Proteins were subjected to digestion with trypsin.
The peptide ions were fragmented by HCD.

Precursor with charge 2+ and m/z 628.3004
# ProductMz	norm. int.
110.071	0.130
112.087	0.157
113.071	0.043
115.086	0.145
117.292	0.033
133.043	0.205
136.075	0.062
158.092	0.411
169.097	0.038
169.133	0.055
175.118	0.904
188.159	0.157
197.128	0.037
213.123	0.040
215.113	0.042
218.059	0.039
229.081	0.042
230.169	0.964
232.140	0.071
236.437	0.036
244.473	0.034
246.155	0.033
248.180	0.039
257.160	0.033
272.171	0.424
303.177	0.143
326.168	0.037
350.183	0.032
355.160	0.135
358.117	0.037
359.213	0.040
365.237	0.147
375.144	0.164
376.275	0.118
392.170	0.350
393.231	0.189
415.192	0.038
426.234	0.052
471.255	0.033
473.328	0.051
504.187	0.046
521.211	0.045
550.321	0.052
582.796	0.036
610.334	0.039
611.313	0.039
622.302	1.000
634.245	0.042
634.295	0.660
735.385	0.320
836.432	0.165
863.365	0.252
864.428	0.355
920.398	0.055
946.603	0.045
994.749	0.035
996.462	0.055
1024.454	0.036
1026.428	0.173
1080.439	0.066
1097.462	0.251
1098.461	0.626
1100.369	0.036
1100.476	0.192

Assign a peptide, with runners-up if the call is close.
(tmt)-YGGDLEC(cam)GR
Chance of being right: 0.99

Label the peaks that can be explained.
y(1) (175.12) | y(2) (232.14) | y(3) (392.17) | y(4) (521.21) | y(5) (634.30) | y(8) (863.37) | b(1) (393.23) | b(4) (622.30) | b(5) (735.39) | b(6) (864.43) | b(7) (1024.45) | y(1)-NH3 (158.09) | y(2)-NH3 (215.11) | y(3)-NH3 (375.14) | y(4)-NH3 (504.19) | a(1) (365.24) | a(6) (836.43) | a(7) (996.46) | internal C(cam)G (218.06) | immonium R-NH3 (112.09) | immonium C(cam) (133.04) | immonium Y (136.08) | cleaved tag (230.17)